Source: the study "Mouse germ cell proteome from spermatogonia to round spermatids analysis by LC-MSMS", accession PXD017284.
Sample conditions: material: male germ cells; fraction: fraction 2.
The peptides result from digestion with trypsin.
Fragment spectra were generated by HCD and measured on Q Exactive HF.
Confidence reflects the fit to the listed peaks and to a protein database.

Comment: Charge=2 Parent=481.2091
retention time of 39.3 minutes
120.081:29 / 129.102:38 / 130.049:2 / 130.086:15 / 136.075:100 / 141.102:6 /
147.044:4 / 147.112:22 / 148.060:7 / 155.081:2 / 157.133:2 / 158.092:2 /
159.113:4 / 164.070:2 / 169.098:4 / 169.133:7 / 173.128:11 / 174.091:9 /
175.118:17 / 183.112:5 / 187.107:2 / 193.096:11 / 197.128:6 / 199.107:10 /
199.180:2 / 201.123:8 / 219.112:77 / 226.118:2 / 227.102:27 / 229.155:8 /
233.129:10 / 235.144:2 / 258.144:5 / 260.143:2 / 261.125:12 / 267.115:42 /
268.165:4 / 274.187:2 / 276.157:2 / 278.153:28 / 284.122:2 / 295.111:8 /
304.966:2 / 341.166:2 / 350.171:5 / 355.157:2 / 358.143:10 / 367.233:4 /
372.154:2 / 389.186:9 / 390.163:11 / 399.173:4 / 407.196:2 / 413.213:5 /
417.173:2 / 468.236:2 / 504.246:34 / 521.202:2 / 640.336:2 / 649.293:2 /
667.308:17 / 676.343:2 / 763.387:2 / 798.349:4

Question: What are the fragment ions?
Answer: y1 +K = 147.112 | y2 +M = 278.153 | y3 +E = 407.196 | y4 +P = 504.246 | y5 +Y = 667.308 | y6 +M = 798.349 | b2 +YM = 295.111 | y1-H2O = 129.102 | y1-NH3 = 130.086 | y2-H2O = 260.143 | y2-NH3 = 261.125 | y3-H2O = 389.186 | y3-NH3 = 390.163 | y5-H2O = 649.293 | a2 = 267.115 | internal-PE-CO = 199.107 | internal-PE = 227.102 | internal-PEM = 358.143 | internal-MYPE = 521.202 | imm Y = 136.075

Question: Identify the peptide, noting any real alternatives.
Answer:
#1 YMYPEMK, secure

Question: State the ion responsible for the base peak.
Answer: The peak at m/z 136.075 is imm Y: the immonium ion of tyrosine.

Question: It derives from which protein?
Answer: DENN domain-containing protein 11 (Dennd11, Q3UHG7), residues 221 to 227.